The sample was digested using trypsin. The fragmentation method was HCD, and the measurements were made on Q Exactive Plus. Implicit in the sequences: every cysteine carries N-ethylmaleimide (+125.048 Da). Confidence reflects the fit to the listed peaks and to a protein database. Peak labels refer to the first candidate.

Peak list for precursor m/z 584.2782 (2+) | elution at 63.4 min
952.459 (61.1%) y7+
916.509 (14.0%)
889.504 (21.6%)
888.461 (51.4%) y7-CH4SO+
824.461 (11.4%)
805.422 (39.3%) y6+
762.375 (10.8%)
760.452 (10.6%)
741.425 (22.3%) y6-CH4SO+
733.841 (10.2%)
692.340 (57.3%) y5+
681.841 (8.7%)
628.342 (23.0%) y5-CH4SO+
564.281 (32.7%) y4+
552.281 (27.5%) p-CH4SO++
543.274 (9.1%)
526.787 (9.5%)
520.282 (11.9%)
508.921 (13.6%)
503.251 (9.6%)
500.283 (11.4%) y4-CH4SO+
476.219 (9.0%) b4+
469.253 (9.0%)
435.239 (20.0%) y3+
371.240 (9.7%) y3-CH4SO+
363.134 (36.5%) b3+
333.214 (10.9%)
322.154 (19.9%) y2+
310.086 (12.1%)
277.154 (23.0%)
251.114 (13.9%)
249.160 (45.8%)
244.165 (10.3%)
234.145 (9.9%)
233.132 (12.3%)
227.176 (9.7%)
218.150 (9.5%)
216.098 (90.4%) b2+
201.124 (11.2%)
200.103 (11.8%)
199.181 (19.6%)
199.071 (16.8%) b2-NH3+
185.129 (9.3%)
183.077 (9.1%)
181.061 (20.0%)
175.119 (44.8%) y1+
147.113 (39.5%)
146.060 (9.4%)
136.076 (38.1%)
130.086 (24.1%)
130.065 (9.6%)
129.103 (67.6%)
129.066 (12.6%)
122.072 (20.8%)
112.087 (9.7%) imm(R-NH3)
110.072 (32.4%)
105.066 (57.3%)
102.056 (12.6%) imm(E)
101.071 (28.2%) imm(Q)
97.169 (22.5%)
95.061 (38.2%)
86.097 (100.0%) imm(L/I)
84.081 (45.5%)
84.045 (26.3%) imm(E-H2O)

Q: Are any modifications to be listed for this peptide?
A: Yes, list oxidation on M3 and oxidation on M8.

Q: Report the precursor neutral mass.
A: The neutral mass is 1166.542 Da, from (m/z − 1.00728) × 2.

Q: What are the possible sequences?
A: SQM[Oxidation]LQELM[Oxidation]R - confident, 99%

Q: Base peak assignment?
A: m/z 86.097 is identified as imm(L/I), representing the immonium ion of leucine or isoleucine.

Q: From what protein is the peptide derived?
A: Phagocyte signaling-impaired protein (psidin, Q9VDQ7), residues 866 to 874.